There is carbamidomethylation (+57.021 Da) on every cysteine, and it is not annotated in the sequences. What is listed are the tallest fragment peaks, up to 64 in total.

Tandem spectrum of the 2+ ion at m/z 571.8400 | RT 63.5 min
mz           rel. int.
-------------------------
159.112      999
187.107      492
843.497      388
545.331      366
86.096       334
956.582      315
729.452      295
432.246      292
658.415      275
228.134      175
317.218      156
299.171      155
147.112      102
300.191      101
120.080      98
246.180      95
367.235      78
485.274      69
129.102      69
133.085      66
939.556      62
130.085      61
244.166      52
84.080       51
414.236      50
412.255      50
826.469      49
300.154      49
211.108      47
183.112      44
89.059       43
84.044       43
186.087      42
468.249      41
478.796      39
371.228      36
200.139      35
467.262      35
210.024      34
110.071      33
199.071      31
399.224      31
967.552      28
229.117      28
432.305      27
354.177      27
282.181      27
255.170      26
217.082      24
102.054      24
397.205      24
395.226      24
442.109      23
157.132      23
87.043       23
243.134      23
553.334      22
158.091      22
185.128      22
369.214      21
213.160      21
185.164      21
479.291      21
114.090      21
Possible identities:
1) SVLNAILDAVK: secure
Molecular formula: C51H91N13O16
Calculated monoisotopic mass: 1141.6707 Da
Error: -4.6 ppm
Backbone bonds with an ion: 9 of 10
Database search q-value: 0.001
Specificity: one end was not made by the enzyme
Order not fixed by the main ion series: S1-V2
Interpreted peaks: 84.080 K-17 immonium | 86.096 L/I immonium | 129.102 y1-18 | 130.085 y1-17 | 147.112 y1 | 157.132 internal-AI-28 | 158.091 internal-NA-28 | 159.112 a2 | 185.128 internal-AI | 185.164 internal-VL-28 | 186.087 internal-NA | 187.107 b2 | 200.139 internal-LN-28 | 213.160 internal-VL | 228.134 internal-LN | 229.117 internal-LD | 246.180 y2 | 282.181 b3-18 | 299.171 internal-LNA | 300.154 internal-LDA | 300.191 b3 | 317.218 y3 | 397.205 b4-17 | 399.224 internal-LDAV | 412.255 internal-LNAI | 414.236 b4 | 432.246 y4 | 467.262 b5-18 | 468.249 b5-17 | 478.796 y9^2 | 485.274 b5 | 545.331 y5 | 658.415 y6 | 729.452 y7 | 826.469 b8 | 843.497 y8 | 939.556 y9-17 | 956.582 y9

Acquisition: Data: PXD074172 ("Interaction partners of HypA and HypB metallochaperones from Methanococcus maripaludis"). The sample originates from Methanococcus maripaludis. Strep-tagged bait proteins purified on Strep-Tactin resin; bait-containing fractions combined and processed (some as gel bands); LC-MS/MS on Orbitrap Fusion Lumos. Sample conditions: material: Strep-Tactin affinity-purified protein complexes. The digest was prepared with trypsin. Mass spectrometer: Orbitrap Fusion Lumos.